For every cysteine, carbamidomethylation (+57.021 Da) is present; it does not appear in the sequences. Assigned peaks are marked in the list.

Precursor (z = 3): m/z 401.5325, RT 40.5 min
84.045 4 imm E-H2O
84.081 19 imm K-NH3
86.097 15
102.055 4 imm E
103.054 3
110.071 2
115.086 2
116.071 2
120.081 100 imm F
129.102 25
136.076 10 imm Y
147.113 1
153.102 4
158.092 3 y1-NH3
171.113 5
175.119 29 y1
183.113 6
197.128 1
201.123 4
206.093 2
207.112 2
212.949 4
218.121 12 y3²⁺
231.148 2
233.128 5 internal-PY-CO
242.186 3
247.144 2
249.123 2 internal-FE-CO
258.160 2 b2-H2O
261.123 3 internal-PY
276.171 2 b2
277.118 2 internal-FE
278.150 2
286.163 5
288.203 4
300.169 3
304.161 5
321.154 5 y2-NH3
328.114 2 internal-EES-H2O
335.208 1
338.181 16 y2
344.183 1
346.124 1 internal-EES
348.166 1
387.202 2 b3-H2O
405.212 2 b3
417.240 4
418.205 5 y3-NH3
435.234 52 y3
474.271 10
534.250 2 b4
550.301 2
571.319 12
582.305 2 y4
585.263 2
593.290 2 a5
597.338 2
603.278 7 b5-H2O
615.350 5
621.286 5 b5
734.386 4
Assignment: KFEESFPYR
Conf.: confident, 99%
PTMs: none; Share of listed intensity explained: 67%; Bonds covered: 7 of 8; Source protein: Uncharacterized protein (DPMN_031324, A0A9D4RH80); Species: Dreissena polymorpha; Order not shown by the fragments: K1-F2

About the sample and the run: The origin of the sample is Dreissena polymorpha. Enzyme: trypsin. Spectra from Q Exactive HF.